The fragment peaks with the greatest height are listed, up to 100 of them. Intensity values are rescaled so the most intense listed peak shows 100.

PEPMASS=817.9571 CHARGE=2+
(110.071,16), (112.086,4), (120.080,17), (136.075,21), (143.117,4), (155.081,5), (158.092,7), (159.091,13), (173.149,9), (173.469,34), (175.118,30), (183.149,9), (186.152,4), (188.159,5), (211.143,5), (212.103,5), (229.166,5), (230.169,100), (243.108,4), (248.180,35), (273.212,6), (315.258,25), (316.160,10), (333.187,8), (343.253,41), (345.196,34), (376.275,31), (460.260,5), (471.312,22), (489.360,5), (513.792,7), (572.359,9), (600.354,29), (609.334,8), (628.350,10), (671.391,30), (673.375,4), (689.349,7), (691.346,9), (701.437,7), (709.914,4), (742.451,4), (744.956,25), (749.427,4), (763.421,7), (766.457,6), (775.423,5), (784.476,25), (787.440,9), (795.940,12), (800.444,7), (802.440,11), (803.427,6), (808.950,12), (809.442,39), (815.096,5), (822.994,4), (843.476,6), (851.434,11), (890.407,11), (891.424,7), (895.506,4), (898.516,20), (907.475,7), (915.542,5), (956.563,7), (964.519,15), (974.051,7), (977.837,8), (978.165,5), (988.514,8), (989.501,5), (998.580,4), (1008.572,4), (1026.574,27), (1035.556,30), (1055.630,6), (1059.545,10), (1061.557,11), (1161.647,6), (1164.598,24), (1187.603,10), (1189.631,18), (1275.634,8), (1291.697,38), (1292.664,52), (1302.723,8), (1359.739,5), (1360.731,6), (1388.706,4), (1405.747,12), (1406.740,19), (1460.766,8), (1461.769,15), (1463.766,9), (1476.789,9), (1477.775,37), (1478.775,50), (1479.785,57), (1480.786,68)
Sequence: (tmt)-LQEALNQYLGTR (99%)
Modified residues: a TMT 6/10/11-plex tag on the N-terminus
Chemical formula: C69[13C]4H120N19[15N]O22
Explained intensity: 44%
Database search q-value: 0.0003
Protein match: tRNA pseudouridine synthase 1 (CTHT_0021520, G0S3J9)
Species: Chaetomium thermophilum
Precursor neutral mass: 1633.900 Da
Residues whose order the peaks leave open: none
Matched peaks: 230.17 -> cleaved tag | 1292.66 -> y11 | 343.25 -> b1 | 809.44 -> precursor-NH3²⁺ | 175.12 -> y1 | 1035.56 -> y9 | 671.39 -> b4 | 600.35 -> b3 | 1026.57 -> b7 | 784.48 -> b5 | 315.26 -> a1 | 1164.60 -> y10 | 471.31 -> b2 | 136.08 -> Y immonium | 898.52 -> b6 | 1189.63 -> b8 | 964.52 -> y8 | 808.95 -> precursor-H2O²⁺ | 851.43 -> y7 | 316.16 -> y3-NH3 | 572.36 -> a3 | 1275.63 -> y11-NH3 | 1302.72 -> b9 | 333.19 -> y3 | 609.33 -> y5 | 158.09 -> y1-NH3 | 1161.65 -> a8 | 766.46 -> b5-H2O | 1360.73 -> b10 isotope | 1359.74 -> b10 | 1008.57 -> b7-H2O | 112.09 -> R-NH3 immonium | 998.58 -> a7

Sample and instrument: The specimen is from Thermochaetoides thermophila. Experimental condition: strain: CGMCC 3.17990; material: mycelium; medium: CCM medium; time: 3 days growth; temperature: 30, 50 and 55 °C mixed in one TMT set; fraction: 7. Protease for the digest: trypsin. These are HCD spectra acquired on Q Exactive Plus.